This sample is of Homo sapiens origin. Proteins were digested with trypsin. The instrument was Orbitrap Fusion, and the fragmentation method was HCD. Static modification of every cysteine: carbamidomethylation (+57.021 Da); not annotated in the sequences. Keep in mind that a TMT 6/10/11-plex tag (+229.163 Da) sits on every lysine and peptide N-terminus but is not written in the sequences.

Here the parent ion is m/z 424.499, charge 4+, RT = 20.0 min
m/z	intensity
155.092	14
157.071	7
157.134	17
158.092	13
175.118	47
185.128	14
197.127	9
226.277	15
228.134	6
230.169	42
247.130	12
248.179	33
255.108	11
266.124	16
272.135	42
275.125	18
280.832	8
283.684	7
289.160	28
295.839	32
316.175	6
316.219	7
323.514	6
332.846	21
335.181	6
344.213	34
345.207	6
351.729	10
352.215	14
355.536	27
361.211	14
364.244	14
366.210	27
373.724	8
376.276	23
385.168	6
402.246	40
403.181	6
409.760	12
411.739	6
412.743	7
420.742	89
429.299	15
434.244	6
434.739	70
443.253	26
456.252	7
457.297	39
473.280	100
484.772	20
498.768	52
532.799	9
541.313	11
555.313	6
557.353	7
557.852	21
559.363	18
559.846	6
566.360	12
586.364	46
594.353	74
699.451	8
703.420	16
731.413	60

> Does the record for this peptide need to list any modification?
None.

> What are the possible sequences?
NIHHHQILAINR - almost certain

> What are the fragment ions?
internal-LA-CO: 157.13
y1-NH3: 158.09
y1: 175.12
internal-LA: 185.13
internal-IN: 228.13
cleaved tag: 230.17
internal-HH-CO: 247.13
internal-HQ: 266.12
y2-NH3: 272.14
internal-HH: 275.13
y2: 289.16
a1: 316.22
b6^3+: 332.85
b1: 344.21
b4^2+: 366.21
y3: 402.25
internal-HHQ: 403.18
a2: 429.30
b5^2+: 434.74
y4-NH3: 456.25
b2: 457.30
y4: 473.28
b6^2+: 498.77
b7^2+: 555.31
a3: 566.36
y5: 586.36
b3: 594.35
y6: 699.45
a4: 703.42
b4: 731.41

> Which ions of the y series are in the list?
y1, y2, y3, y4, y5 and y6.